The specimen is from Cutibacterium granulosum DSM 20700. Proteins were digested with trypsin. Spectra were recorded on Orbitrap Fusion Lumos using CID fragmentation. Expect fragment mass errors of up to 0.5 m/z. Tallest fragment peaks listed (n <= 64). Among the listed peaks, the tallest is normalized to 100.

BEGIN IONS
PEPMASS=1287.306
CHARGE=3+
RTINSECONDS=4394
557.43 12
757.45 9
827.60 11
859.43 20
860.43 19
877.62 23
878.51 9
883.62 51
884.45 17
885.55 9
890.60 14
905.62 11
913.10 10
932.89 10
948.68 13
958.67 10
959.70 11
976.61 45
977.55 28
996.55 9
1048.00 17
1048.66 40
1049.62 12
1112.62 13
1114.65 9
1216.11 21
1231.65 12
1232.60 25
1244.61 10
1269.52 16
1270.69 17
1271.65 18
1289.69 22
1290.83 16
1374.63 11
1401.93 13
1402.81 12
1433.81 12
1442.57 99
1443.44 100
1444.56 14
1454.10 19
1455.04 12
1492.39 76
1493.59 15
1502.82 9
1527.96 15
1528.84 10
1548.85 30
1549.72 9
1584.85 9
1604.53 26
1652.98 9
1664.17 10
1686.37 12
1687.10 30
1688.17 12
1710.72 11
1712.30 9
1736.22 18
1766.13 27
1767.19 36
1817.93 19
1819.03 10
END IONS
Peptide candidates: {"TGAC(cam)VFQLVPELDAGAVHASMTTTIGPTETSGELLER(cit)": "30%", "other": "70%"}
Precursor neutral mass: 3858.896 Da
Peak labels:
859.43 b8-H2O
877.62 b8
878.51 b8 13C
905.62 y8
976.61 b9
977.55 b9 13C
1232.60 y11
1271.65 y12-H2O
1289.69 y12
1290.83 y12 13C
1442.57 y28^2+
1492.39 y29^2+
1548.85 y30^2+
1686.37 y32^2+
1736.22 y33^2+